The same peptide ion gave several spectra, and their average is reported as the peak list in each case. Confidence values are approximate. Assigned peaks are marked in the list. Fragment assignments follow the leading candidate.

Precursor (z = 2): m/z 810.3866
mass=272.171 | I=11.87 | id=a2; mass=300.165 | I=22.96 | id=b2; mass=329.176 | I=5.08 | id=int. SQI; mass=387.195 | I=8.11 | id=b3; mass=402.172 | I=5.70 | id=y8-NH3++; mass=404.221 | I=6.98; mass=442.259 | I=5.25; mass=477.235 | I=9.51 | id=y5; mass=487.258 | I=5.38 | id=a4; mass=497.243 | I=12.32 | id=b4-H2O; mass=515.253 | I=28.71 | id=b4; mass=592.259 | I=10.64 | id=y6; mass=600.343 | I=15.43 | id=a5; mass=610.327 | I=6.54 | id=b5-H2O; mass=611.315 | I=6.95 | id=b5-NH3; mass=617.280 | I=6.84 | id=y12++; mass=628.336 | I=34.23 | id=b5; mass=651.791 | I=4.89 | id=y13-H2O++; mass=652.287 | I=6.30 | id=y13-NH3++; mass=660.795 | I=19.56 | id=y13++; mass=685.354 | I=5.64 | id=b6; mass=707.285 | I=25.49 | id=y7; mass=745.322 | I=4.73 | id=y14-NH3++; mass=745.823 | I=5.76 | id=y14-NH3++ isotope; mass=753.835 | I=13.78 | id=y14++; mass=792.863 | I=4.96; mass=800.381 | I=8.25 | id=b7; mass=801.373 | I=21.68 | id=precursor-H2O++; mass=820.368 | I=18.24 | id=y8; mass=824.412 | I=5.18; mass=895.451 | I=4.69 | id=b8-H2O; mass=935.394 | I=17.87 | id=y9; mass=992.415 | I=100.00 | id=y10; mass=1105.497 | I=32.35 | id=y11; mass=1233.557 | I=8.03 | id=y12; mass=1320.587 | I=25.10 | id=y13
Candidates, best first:
  LWSQIGDLDDSSAGR (prob. 99%)
Mods: none; Chemical formula: C68H106N20O26

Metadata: Organism of origin: Zea mays. Precursor fragmentation: CID.